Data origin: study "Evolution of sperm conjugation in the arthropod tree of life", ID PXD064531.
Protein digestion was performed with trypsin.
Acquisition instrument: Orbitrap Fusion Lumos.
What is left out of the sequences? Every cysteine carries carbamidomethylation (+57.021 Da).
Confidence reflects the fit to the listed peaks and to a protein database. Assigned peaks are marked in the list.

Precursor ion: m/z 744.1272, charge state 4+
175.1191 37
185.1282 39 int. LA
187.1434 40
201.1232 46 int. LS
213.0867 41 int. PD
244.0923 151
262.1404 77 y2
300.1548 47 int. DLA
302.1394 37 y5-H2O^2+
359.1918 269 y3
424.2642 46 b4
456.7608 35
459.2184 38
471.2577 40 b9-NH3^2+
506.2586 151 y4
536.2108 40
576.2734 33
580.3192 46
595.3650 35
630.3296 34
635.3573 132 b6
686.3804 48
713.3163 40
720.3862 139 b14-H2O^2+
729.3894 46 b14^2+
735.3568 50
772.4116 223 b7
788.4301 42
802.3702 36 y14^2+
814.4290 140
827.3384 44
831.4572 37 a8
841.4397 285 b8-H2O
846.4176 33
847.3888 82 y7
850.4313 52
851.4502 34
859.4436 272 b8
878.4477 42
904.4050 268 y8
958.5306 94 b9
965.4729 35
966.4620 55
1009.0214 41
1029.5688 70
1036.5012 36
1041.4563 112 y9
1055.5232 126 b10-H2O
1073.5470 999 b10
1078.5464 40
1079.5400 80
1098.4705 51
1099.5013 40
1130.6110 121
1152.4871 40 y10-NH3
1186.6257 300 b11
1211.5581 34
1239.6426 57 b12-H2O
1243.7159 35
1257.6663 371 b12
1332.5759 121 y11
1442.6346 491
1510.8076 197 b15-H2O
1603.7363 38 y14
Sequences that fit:
1. GPLRPNHSVDLALSAIYQHGPEDFPDK, 99%
Monoisotopic mass: 2972.4781 Da | Precursor error: +0.5 ppm | Intensity explained: 69% | Bonds covered: 17 of 26 | Precursor neutral mass: 2972.480 Da